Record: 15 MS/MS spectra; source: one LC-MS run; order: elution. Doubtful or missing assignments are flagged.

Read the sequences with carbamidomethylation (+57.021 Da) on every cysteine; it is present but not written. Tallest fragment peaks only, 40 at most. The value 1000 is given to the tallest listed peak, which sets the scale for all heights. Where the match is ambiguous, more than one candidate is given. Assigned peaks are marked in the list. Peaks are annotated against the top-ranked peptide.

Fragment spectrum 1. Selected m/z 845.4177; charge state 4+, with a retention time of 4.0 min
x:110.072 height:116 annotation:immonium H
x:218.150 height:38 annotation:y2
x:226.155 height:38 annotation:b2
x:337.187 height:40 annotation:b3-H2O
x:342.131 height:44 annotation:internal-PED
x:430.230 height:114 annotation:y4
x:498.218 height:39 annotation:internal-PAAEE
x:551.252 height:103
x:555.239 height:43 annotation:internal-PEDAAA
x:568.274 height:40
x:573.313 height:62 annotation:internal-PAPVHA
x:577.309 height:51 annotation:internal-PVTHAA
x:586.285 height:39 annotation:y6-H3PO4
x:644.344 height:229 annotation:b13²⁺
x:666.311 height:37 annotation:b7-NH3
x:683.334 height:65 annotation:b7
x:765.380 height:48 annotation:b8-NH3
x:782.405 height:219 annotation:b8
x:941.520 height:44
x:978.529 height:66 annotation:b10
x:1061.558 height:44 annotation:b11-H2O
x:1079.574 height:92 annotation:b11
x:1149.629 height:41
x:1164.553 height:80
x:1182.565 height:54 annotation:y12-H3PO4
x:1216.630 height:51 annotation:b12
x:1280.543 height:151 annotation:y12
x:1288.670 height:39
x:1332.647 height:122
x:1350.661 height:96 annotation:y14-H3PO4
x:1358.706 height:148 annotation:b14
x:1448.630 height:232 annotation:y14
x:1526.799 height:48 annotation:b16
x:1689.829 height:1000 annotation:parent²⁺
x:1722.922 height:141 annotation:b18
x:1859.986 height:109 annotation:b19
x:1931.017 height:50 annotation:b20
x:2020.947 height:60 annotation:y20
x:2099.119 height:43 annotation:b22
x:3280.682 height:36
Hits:
1. KPEDAAAVPVTHAAPAPVHAPAPAAEEVSS[Phospho]PDAK (70%)
2. KPEDAAAVPVTHAAPAPVHAPAPAAEEVS[Phospho]SPDAK (20%)
Positional isomers that this scan does not fully resolve.

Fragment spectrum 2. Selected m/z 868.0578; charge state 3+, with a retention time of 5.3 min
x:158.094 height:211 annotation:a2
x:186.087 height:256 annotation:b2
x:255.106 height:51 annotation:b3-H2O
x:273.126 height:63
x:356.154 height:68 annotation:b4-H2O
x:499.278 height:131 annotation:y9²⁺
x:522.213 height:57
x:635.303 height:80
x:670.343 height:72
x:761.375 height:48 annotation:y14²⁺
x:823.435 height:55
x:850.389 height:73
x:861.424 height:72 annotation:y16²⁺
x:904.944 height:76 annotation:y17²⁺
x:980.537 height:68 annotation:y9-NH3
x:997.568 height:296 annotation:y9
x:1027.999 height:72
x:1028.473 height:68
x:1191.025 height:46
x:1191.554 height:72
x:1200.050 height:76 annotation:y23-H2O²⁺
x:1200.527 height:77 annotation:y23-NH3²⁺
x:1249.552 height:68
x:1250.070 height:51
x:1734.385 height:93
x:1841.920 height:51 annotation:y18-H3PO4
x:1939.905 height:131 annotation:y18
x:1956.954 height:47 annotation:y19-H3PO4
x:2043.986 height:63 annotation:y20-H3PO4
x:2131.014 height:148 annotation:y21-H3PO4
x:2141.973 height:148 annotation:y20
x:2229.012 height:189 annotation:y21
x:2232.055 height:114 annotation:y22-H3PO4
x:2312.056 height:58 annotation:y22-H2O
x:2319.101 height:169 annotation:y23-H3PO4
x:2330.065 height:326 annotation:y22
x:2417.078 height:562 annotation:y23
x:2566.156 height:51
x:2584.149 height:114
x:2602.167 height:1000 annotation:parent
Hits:
1. NASTSSDMSSLASQGT[Phospho]PSNSAPLRR (55%)
2. NASTSSDMSSLAS[Phospho]QGTPSNSAPLRR (25%)
3. NASTSSDMSS[Phospho]LASQGTPSNSAPLRR (5%)
Positional isomers that this scan does not fully resolve.

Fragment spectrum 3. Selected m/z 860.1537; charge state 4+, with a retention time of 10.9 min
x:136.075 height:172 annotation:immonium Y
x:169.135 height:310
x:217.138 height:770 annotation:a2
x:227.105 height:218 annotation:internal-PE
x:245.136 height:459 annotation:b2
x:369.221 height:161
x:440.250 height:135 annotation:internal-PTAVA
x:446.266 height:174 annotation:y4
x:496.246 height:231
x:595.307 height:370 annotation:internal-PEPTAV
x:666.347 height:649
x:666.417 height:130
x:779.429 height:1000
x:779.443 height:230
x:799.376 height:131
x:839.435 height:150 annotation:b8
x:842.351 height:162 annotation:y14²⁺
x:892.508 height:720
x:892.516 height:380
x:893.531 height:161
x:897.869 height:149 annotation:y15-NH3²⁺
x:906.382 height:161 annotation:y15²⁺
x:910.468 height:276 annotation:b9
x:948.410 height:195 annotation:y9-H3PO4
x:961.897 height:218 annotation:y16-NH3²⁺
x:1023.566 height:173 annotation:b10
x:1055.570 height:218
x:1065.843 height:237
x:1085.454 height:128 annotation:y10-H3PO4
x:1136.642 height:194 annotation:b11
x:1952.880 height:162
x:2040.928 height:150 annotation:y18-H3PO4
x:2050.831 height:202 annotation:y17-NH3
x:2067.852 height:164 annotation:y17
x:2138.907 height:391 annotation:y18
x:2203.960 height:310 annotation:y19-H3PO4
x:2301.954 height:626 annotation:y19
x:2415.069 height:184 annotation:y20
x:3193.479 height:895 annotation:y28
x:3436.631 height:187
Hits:
1. LMPEPTAVALLYAQQQQQLMHDNM[Oxidation]GS[Phospho]GIEK (90%)
Molecular formula: C144H234N39O50PS3; Bond coverage: 10 of 29; Residues the ladder does not order: L1-M2, P3-V8, Q17-S26, G27-K30

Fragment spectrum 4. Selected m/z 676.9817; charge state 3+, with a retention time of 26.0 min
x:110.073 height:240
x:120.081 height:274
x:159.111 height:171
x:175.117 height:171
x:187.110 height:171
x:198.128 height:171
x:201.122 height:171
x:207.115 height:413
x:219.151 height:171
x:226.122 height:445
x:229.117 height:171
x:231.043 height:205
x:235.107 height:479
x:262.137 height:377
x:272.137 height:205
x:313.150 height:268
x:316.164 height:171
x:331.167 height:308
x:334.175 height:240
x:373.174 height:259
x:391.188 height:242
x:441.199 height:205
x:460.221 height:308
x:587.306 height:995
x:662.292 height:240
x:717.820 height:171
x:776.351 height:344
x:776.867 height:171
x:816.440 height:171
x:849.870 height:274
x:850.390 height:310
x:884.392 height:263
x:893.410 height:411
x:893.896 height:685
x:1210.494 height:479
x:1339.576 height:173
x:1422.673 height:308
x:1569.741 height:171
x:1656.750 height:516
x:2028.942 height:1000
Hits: no peptide assigned

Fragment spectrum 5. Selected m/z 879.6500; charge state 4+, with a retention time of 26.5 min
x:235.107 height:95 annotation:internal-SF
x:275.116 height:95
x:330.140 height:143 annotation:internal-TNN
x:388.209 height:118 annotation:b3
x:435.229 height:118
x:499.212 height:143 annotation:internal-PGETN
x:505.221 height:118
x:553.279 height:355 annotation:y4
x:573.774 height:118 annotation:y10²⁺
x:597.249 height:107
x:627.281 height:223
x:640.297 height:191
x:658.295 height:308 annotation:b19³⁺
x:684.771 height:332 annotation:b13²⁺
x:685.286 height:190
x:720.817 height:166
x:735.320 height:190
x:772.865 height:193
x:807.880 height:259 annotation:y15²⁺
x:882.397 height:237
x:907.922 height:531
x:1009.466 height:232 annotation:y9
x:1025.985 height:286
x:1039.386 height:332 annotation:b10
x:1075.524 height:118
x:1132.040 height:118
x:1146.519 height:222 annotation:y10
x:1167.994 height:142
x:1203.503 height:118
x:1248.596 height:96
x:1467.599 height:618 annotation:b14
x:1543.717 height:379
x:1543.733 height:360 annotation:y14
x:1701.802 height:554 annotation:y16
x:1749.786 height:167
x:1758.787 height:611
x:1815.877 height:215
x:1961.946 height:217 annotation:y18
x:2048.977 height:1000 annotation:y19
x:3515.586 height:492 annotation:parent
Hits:
1. HHLGGSS[Phospho]PGETNNVSFLSAPAQTHQGGVDTNYR (65%)
2. HHLGGS[Phospho]SPGETNNVSFLSAPAQTHQGGVDTNYR (20%)
Positional isomers that this scan does not fully resolve.

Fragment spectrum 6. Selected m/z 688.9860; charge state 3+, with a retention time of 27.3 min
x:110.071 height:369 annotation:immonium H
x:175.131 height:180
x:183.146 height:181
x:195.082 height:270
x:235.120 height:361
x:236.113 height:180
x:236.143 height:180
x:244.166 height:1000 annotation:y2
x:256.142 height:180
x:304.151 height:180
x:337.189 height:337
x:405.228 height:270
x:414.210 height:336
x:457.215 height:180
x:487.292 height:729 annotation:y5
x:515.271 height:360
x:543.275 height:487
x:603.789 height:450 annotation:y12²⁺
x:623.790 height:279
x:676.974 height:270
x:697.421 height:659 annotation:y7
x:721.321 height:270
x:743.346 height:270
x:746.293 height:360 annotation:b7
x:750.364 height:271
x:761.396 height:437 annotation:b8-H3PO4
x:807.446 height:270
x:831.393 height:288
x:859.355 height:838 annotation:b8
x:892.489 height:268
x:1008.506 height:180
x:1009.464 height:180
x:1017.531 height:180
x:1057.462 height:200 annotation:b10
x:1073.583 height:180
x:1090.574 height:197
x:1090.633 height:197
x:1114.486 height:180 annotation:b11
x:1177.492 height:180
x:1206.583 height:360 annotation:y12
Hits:
1. LSSS[Phospho]PHGIPTGSS[Phospho]PIGSVPK (40%)
2. LS[Phospho]SSPHGIPTGSS[Phospho]PIGSVPK (15%)
3. LSSS[Phospho]PHGIPTGS[Phospho]SPIGSVPK (10%)
4. LSS[Phospho]SPHGIPTGSS[Phospho]PIGSVPK (10%)
Positional isomers that this scan does not fully resolve.

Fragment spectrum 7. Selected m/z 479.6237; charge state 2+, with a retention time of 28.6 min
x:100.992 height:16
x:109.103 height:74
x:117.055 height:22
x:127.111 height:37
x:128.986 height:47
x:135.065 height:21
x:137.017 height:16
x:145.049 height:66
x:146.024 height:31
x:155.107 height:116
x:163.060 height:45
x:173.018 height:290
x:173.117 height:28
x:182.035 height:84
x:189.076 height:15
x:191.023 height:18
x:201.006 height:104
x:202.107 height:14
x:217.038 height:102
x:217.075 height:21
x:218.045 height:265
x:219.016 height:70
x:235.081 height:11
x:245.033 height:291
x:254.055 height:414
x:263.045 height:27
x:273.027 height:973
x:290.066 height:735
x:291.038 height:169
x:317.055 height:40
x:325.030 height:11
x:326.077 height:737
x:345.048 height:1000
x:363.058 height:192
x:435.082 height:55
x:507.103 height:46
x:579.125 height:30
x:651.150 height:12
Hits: none found

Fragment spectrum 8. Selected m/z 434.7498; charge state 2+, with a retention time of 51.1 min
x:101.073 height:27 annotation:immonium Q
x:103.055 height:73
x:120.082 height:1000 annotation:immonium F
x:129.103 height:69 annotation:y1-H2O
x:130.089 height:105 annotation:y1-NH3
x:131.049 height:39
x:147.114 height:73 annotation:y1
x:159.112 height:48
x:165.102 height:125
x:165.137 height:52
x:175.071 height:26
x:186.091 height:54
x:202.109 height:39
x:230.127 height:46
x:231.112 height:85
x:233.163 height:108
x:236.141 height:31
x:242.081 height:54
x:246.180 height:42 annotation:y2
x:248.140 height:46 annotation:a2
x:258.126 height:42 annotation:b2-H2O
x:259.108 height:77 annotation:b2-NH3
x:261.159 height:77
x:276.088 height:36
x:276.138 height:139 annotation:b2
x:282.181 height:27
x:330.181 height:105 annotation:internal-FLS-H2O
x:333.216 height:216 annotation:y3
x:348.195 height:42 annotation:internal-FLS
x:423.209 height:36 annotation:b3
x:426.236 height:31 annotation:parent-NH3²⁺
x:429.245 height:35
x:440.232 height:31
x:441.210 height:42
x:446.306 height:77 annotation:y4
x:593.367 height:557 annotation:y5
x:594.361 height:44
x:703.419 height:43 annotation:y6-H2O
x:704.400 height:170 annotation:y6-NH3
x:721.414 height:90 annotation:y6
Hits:
1. FQFLSVK (90%)
Molecular formula: C43H65N9O10; Bond coverage: 6 of 6; Residues the ladder does not order: none

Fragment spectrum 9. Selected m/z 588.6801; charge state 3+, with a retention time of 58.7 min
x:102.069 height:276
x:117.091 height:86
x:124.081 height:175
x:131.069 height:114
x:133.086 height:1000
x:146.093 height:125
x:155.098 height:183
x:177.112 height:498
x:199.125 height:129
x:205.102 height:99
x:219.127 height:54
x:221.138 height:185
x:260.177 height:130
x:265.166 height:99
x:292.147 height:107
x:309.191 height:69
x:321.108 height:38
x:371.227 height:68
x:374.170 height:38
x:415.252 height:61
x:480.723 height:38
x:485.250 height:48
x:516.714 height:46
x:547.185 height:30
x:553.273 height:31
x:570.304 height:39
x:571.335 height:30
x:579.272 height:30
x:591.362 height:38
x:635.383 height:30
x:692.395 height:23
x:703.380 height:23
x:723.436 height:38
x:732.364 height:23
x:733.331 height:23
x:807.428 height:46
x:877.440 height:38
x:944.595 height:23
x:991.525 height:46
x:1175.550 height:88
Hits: none found

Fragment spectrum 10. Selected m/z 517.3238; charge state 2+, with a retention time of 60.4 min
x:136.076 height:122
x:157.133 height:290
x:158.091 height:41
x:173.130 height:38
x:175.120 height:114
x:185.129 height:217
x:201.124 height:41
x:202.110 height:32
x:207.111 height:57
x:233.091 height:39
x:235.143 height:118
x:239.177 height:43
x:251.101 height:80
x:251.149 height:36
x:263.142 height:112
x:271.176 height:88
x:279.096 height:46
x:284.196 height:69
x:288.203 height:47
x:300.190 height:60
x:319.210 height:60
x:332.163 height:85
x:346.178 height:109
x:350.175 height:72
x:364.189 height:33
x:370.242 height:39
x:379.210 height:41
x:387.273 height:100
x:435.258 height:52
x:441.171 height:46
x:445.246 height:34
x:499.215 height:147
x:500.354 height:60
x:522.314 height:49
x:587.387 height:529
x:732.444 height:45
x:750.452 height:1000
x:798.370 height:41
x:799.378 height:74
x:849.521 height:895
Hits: none found

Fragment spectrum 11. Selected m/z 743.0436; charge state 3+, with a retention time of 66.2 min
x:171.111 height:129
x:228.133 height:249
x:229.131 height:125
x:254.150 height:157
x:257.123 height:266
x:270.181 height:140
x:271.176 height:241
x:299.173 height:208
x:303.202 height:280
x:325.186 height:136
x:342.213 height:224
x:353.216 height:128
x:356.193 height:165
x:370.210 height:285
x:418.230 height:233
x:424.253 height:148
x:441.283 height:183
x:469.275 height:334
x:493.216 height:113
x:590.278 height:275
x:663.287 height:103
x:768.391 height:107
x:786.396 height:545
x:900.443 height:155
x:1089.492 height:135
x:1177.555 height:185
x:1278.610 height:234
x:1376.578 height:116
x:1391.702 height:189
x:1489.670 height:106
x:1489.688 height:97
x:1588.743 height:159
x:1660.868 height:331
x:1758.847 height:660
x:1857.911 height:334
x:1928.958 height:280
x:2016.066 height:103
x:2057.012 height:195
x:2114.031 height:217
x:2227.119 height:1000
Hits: unassigned

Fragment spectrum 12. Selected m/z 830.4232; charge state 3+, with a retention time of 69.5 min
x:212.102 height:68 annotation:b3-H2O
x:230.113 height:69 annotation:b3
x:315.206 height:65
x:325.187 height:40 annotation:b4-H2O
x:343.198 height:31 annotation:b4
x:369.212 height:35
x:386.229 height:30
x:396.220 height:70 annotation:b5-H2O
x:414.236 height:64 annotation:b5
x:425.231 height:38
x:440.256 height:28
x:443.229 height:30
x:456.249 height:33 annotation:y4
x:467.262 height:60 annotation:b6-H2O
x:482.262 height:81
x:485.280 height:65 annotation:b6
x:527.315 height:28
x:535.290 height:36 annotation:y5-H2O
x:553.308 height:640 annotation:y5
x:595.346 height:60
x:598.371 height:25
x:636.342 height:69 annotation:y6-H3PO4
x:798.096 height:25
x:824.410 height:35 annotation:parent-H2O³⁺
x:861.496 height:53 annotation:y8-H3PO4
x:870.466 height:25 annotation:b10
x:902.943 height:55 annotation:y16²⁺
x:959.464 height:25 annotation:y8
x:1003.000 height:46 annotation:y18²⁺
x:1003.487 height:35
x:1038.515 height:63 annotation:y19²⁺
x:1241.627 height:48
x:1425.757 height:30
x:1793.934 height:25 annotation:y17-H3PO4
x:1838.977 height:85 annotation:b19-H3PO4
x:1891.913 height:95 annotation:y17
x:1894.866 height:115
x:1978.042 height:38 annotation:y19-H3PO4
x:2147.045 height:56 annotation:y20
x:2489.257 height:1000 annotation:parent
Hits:
1. ASALAALSNAFNPSSKPKT[Phospho]PPPSR (85%)
Molecular formula: C106H174N31O36P; Bond coverage: 10 of 23; Residues the ladder does not order: A1-A3, N9-A10, F11-K16, P17-T19, P21-R24

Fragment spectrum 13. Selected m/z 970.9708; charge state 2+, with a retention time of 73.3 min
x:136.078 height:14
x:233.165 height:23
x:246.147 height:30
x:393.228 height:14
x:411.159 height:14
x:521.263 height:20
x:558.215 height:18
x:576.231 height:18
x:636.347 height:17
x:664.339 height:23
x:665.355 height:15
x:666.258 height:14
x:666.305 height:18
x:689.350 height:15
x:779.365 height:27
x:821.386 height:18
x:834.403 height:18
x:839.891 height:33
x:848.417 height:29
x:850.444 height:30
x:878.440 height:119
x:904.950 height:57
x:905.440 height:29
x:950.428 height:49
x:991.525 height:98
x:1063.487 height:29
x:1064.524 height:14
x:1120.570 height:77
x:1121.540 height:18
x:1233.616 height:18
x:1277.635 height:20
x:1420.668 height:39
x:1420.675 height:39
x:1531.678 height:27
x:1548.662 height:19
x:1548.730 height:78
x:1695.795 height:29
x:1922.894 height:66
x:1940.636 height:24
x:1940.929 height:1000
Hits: unknown

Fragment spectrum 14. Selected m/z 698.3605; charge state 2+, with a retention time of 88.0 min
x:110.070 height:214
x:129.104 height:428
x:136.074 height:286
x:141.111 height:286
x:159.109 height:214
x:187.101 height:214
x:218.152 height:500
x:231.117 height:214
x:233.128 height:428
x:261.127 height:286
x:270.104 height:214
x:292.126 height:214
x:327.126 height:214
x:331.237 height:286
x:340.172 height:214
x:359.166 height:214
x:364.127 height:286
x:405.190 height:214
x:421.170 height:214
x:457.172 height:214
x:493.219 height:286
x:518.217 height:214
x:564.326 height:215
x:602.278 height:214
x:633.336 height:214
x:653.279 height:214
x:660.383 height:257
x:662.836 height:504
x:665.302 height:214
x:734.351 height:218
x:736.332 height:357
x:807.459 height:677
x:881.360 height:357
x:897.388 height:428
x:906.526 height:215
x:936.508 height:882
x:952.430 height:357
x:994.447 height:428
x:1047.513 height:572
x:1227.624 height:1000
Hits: no peptide assigned

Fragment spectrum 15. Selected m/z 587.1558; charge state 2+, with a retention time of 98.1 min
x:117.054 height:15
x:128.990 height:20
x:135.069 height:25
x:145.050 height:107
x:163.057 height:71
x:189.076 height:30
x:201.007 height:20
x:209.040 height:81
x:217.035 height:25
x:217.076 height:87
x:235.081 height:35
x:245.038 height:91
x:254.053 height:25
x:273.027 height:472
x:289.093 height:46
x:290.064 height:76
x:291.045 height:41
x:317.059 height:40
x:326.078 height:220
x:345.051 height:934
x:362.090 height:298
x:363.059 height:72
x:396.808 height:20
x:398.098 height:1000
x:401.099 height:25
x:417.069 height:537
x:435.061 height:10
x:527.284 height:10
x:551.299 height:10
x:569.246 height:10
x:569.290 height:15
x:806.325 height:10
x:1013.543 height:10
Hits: unidentified

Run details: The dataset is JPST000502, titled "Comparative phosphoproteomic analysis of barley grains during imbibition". Embryos from imbibed half-grains were extracted in 8 M urea, digested with Lys-C and trypsin, and SDB-XC desalted. Phosphopeptides were enriched by HAMMOC titania tips and analysed by LC-MS/MS on a TripleTOF 5600. Sample conditions: organism: Hordeum vulgare; strain: Golden Promise; material: embryo; extract: phosphopeptide enrichment (HAMMOC, titania). The digestion used trypsin. The instrument in this experiment was TripleTOF 5600.